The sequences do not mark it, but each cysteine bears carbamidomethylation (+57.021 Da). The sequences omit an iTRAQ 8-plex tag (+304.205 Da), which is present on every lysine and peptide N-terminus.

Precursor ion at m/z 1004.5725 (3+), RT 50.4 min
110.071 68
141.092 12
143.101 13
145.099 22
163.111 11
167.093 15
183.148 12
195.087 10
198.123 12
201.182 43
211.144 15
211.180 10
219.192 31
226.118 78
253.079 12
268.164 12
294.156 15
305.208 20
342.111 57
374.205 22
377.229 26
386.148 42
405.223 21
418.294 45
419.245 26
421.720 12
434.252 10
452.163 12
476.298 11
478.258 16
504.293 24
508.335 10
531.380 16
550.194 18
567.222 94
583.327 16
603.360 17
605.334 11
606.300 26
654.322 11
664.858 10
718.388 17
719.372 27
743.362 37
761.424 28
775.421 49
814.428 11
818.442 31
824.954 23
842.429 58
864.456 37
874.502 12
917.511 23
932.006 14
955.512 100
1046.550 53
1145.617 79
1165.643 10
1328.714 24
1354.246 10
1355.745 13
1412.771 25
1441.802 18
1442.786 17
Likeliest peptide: IITIGYGEDKEITFSVEGK, probability 0.60 or none of these, probability 0.40
Neutral mass: 3010.696 Da
Fragment annotation: 418.294: b1; 531.380: b2; 508.335: y2

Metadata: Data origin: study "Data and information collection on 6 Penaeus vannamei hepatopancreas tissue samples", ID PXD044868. The biological material was derived from Penaeus vannamei. Enzyme used for proteolysis: trypsin. For these measurements the instrument was Q Exactive HF.